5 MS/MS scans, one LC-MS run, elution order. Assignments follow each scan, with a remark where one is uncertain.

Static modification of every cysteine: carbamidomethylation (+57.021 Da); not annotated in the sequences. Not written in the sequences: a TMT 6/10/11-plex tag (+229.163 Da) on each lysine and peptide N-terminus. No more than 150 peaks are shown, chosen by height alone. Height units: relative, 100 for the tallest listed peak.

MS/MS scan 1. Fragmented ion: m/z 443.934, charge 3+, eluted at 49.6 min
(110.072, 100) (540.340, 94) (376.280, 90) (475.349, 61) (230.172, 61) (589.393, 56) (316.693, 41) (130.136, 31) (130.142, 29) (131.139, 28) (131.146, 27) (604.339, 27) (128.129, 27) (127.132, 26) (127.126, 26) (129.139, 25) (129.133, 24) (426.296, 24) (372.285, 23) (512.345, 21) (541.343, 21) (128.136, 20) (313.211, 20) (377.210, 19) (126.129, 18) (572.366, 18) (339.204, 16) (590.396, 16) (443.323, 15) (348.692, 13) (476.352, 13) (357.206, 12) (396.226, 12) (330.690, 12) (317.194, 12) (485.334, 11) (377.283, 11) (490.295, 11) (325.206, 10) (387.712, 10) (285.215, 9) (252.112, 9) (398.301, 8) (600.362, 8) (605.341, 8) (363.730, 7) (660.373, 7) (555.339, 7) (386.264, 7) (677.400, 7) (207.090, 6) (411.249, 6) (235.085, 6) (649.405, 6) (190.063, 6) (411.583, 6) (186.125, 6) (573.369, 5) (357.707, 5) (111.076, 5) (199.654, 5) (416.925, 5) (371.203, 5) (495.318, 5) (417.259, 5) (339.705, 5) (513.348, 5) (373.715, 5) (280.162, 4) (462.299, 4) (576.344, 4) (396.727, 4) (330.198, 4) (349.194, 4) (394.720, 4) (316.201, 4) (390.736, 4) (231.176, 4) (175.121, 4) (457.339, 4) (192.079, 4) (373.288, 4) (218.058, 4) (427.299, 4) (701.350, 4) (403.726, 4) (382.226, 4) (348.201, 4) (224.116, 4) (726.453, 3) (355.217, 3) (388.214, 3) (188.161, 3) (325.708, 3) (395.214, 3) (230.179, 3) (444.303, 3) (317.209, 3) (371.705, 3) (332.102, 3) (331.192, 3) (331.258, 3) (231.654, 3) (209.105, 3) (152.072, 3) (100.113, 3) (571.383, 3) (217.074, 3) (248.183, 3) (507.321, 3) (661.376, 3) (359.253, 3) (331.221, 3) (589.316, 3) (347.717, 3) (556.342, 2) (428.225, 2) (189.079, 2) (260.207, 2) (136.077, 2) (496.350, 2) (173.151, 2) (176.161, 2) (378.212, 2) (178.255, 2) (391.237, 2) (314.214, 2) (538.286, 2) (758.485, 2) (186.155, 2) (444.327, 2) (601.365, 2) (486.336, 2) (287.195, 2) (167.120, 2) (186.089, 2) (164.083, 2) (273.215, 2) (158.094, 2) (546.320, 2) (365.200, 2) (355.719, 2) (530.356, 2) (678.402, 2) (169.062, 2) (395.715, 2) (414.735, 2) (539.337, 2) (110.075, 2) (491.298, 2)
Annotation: y1 (376.280), y2 (475.349), y3 (589.393), y4 (726.453), y4++ (363.730), b1 (377.210), b2 (490.295), b3 (604.339), b4++ (371.203), b5++ (428.225), y1-NH3 (359.253), y2-H2O (457.339), y3-H2O (571.383), y3-NH3 (572.366), y4-NH3++ (355.217), b2-CH4SO (426.296), b3-CH4SO (540.340), b4-CH4SO (677.400), a2 (462.299), a3 (576.344), INH internal (365.200), imm(H) (110.072), tag ion (230.172), reporter ion (126.129), reporter ion (127.126), reporter ion (127.132), reporter ion (128.129), reporter ion (128.136), reporter ion (129.133), reporter ion (129.139), reporter ion (130.136), reporter ion (130.142), reporter ion (131.139), reporter ion (131.146), imm(H) iso1 (111.076), tag ion iso1 (231.176), y4-NH3++ iso1 (355.719), b4++ iso1 (371.705), y1 iso1 (377.283), b1 iso1 (378.212), b2-CH4SO iso1 (427.299), y2 iso1 (476.352), b2 iso1 (491.298), b3-CH4SO iso1 (541.343), y3-NH3 iso1 (573.369), y3 iso1 (590.396), b3 iso1 (605.341), b4-CH4SO iso1 (678.402)
Sequence: M(+15.99)INHNVK
Certainty: 0.99
Mods: oxidation on M1
Observed mass: 1328.780 Da

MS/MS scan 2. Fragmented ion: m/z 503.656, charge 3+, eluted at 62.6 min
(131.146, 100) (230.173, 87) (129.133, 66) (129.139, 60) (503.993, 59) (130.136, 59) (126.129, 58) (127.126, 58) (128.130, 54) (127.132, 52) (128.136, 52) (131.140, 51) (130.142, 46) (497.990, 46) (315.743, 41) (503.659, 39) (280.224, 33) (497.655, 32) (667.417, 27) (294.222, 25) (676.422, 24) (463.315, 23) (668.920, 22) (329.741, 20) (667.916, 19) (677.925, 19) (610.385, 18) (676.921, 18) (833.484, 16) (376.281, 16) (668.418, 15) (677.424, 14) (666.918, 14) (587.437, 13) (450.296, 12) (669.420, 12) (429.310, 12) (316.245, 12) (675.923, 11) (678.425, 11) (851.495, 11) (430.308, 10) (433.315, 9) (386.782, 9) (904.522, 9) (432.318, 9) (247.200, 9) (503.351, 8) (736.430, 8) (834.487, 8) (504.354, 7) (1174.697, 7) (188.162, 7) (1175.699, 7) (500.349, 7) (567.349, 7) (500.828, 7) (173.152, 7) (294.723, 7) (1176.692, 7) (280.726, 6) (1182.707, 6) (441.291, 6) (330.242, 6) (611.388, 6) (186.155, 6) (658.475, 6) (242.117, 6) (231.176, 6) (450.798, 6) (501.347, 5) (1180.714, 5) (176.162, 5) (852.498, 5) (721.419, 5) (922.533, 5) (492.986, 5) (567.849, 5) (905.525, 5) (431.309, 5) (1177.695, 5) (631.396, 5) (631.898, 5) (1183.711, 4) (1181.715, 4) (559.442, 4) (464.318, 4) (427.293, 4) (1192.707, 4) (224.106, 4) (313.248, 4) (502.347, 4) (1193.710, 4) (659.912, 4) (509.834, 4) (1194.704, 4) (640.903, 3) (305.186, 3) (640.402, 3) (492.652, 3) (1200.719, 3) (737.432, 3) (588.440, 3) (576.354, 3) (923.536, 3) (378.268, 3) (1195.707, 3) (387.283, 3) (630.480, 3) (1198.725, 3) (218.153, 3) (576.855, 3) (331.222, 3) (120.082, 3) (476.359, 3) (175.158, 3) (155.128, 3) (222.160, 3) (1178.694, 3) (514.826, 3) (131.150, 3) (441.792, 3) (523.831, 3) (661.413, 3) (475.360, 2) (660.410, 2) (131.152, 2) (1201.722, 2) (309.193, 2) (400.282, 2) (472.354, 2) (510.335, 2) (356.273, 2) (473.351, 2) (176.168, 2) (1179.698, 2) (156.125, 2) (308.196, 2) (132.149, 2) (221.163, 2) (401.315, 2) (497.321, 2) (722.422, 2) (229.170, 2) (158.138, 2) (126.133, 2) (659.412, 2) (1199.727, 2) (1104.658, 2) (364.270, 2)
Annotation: y1 (376.281), y2 (463.315), y3 (610.385), y5 (851.495), y6 (922.533), b1 (587.437), b1++ (294.222), b2 (658.475), b2++ (329.741), b4++ (450.296), b5++ (523.831), b6++ (567.349), y4-NH3 (721.419), y5-H2O (833.484), y6-H2O (904.522), b4-H2O++ (441.291), b5-H2O++ (514.826), a1 (559.442), a2 (630.480), precursor-H2O+++ (497.655), precursor+++ (503.659), imm(F) (120.082), tag ion (230.173), reporter ion (126.129), reporter ion (126.133), reporter ion (127.126), reporter ion (127.132), reporter ion (128.130), reporter ion (128.136), reporter ion (129.133), reporter ion (129.139), reporter ion (130.136), reporter ion (130.142), reporter ion (131.140), reporter ion (131.146), reporter ion (131.150), reporter ion (131.152), reporter ion iso1 (132.149), tag ion iso1 (231.176), b1++ iso1 (294.723), b2++ iso1 (330.242), b4-H2O++ iso1 (441.792), b4++ iso1 (450.798), y2 iso1 (464.318), precursor-H2O+++ iso1 (497.990), precursor+++ iso1 (503.993), b6++ iso1 (567.849), b1 iso1 (588.440), y3 iso1 (611.388), y4-NH3 iso1 (722.422), y5-H2O iso1 (834.487), y5 iso1 (852.498), y6-H2O iso1 (905.525), y6 iso1 (923.536)
Sequence: KAP(+15.99)QFSK
Certainty: 0.55
Alternative assignments: anything else (prob. 0.45)
Observed mass: 1507.946 Da

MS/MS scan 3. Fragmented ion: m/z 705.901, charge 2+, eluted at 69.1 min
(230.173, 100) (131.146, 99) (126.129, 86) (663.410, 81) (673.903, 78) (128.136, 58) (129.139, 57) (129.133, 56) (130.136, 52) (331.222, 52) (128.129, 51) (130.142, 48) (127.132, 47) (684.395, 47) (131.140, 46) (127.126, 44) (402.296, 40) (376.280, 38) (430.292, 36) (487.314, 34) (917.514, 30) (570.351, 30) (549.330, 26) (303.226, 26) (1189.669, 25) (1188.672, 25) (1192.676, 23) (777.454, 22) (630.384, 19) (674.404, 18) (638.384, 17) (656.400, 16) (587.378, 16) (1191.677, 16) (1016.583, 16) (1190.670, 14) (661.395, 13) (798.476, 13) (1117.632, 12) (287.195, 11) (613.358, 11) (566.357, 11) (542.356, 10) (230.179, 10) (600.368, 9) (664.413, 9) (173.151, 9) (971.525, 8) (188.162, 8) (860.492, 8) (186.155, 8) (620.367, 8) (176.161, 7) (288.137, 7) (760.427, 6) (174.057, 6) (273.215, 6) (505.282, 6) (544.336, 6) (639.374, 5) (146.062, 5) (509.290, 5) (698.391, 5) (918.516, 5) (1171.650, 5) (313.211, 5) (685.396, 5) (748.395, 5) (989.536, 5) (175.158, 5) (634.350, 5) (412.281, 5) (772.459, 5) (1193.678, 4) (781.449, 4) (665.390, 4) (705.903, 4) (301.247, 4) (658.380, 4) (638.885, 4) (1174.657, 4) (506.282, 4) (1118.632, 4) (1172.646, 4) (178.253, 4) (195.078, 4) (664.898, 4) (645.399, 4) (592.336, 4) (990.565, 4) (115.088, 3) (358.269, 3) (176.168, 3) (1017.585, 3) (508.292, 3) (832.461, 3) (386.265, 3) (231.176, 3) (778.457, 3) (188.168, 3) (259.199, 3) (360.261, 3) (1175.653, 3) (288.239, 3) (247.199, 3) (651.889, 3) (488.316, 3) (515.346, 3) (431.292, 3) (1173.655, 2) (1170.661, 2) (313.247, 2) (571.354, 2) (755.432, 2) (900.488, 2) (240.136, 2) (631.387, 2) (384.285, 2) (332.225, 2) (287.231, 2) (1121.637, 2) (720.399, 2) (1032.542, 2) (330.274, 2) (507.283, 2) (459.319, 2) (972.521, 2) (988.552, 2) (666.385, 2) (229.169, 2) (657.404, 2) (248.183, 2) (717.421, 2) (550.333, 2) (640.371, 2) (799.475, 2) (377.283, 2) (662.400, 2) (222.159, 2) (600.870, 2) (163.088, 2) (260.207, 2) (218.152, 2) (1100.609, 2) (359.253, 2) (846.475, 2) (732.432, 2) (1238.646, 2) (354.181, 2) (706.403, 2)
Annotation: y1 (376.280), y2 (566.357), y3 (663.410), y4 (777.454), b1 (331.222), b2 (430.292), b3 (487.314), b4 (634.350), b5 (748.395), y1-H2O (358.269), y1-NH3 (359.253), y2-NH3 (549.330), y3-H2O (645.399), y4-NH3 (760.427), y5-CH4SO (860.492), y6-CH4SO (917.514), y7-CH4SO (1016.583), b2-H2O (412.281), b4-CH4SO (570.351), b5-CH4SO (684.395), b6-CH4SO (781.449), b7-CH4SO (971.525), a1 (303.226), a2 (402.296), a3 (459.319), a5 (720.399), precursor-CH4SO++ (673.903), precursor++ (705.903), tag ion (230.173), reporter ion (126.129), reporter ion (127.126), reporter ion (127.132), reporter ion (128.129), reporter ion (128.136), reporter ion (129.133), reporter ion (129.139), reporter ion (130.136), reporter ion (130.142), reporter ion (131.140), reporter ion (131.146), tag ion iso1 (231.176), b1 iso1 (332.225), y1 iso1 (377.283), b2 iso1 (431.292), b3 iso1 (488.316), y2-NH3 iso1 (550.333), b4-CH4SO iso1 (571.354), y3 iso1 (664.413), precursor-CH4SO++ iso1 (674.404), b5-CH4SO iso1 (685.396), precursor++ iso1 (706.403), y4 iso1 (778.457), y6-CH4SO iso1 (918.516), b7-CH4SO iso1 (972.521), y7-CH4SO iso1 (1017.585)
Sequence: TVGM(+15.99)NPW(+3.99)K
Certainty: 0.90
Mods: oxidation on M4 and oxidation to kynurenine on W7
Observed mass: 1409.787 Da

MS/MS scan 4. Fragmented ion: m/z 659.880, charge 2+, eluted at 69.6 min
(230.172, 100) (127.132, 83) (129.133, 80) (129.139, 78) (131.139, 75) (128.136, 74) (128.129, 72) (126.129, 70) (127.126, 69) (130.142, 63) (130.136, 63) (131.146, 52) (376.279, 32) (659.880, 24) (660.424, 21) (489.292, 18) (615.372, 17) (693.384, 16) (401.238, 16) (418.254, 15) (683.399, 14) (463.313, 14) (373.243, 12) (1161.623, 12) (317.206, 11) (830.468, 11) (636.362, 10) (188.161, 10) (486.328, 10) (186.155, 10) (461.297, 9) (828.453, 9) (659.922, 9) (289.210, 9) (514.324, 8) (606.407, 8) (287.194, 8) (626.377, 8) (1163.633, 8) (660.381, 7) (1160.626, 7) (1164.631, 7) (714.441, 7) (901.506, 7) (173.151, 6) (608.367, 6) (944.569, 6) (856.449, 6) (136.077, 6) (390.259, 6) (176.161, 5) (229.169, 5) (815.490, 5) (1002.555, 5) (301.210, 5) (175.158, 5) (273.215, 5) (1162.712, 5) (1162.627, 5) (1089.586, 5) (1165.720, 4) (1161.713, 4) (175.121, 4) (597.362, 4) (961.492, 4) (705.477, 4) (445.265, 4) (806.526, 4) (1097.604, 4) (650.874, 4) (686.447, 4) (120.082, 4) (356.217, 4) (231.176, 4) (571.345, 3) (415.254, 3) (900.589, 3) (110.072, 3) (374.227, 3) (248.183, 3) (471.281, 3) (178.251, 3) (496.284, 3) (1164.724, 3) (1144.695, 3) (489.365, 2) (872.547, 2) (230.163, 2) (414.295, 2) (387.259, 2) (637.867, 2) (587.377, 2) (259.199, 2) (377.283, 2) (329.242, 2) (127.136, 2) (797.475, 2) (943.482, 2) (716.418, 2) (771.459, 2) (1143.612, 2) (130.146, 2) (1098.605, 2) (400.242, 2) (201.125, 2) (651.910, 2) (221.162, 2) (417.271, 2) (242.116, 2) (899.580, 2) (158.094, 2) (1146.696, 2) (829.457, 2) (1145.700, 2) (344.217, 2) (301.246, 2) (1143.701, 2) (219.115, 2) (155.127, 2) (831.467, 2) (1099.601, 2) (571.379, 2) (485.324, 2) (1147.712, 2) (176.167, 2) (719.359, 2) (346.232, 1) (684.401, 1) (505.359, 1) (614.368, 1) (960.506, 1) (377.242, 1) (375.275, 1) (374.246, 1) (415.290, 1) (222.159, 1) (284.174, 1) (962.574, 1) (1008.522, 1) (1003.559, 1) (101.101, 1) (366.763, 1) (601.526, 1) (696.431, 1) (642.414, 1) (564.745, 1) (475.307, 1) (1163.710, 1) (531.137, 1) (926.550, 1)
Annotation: y1 (376.279), y2 (463.313), y3 (626.377), y4 (683.399), y5 (830.468), y6 (901.506), y7 (1002.555), b1 (317.206), b2 (418.254), b3 (489.292), b4 (636.362), b5 (693.384), b6 (856.449), b7 (943.482), y3-H2O (608.367), b2-H2O (400.242), b3-H2O (471.281), a1 (289.210), a2 (390.259), a3 (461.297), a6 (828.453), precursor-H2O++ (650.874), precursor++ (659.880), imm(F) (120.082), imm(Y) (136.077), tag ion (230.172), reporter ion (126.129), reporter ion (127.126), reporter ion (127.132), reporter ion (127.136), reporter ion (128.129), reporter ion (128.136), reporter ion (129.133), reporter ion (129.139), reporter ion (130.136), reporter ion (130.142), reporter ion (130.146), reporter ion (131.139), reporter ion (131.146), tag ion iso1 (231.176), y1 iso1 (377.283), precursor++ iso1 (660.381), y4 iso1 (684.401), a6 iso1 (829.457), y5 iso1 (831.467), y7 iso1 (1003.559)
Sequence: STAFGYSK
Certainty: 0.99
Mods: only the fixed ones
Observed mass: 1317.745 Da

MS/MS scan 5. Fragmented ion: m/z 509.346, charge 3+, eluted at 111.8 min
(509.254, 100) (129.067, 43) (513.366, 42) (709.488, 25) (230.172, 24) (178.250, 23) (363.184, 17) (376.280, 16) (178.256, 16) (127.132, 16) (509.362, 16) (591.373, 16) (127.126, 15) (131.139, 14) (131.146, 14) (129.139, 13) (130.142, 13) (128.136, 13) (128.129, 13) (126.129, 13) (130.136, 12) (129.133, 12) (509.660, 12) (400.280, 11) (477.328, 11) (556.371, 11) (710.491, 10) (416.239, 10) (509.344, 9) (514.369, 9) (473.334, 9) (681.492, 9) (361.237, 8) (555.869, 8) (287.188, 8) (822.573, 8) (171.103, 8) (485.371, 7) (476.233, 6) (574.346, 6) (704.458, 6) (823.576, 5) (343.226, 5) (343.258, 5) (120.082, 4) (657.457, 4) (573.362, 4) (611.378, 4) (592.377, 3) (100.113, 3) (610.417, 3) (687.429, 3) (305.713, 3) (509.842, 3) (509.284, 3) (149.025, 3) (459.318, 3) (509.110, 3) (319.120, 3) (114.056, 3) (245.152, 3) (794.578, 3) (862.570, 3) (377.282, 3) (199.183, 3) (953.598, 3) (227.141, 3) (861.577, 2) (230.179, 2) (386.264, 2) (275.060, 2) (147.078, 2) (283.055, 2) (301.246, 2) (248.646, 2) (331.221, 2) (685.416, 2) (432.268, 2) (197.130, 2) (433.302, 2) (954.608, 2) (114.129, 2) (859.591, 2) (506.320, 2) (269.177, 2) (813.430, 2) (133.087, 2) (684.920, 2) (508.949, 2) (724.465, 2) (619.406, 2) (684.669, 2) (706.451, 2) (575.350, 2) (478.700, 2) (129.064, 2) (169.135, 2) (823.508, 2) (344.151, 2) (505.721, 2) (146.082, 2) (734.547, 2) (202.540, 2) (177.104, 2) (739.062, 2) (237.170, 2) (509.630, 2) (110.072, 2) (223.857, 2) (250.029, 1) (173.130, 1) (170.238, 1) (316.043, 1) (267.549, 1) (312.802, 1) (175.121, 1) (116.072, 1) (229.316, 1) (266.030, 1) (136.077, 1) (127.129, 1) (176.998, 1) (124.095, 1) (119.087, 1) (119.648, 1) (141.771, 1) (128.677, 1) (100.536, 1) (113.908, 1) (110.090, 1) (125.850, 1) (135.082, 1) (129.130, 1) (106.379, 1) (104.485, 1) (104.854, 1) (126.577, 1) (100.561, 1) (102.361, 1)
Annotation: y1 (376.280), y2 (477.328), y3 (591.373), y4 (704.458), b1 (343.258), b2 (400.280), b3 (513.366), b4 (610.417), b5 (709.488), b6 (822.573), y2-H2O (459.318), y3-H2O (573.362), y3-NH3 (574.346), y3-H2O++ (287.188), y4-NH3 (687.429), a3 (485.371), a5 (681.492), a6 (794.578), precursor+++ (509.344), tag ion (230.172), reporter ion (126.129), reporter ion (127.126), reporter ion (127.129), reporter ion (127.132), reporter ion (128.129), reporter ion (128.136), reporter ion (129.130), reporter ion (129.133), reporter ion (129.139), reporter ion (130.136), reporter ion (130.142), reporter ion (131.139), reporter ion (131.146), y1 iso1 (377.282), b3 iso1 (514.369), y3-NH3 iso1 (575.350), y3 iso1 (592.377), b5 iso1 (710.491), b6 iso1 (823.576)
Sequence: LGIPVLLNTK
Certainty: 0.99
Mods: only the fixed ones
Observed mass: 1525.016 Da

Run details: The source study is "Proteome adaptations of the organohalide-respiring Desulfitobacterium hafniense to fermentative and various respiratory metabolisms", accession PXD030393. Sample: Desulfitobacterium hafniense DCB-2. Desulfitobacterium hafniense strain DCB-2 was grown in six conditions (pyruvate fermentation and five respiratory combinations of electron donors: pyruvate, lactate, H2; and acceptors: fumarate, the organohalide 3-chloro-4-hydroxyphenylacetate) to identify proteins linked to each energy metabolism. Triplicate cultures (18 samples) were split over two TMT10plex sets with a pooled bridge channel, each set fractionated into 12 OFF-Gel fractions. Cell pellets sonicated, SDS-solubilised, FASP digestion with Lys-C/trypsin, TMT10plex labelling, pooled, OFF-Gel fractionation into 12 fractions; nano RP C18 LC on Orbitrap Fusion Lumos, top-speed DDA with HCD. Digestion of the proteins employed trypsin. Setup: Orbitrap Fusion Lumos, HCD.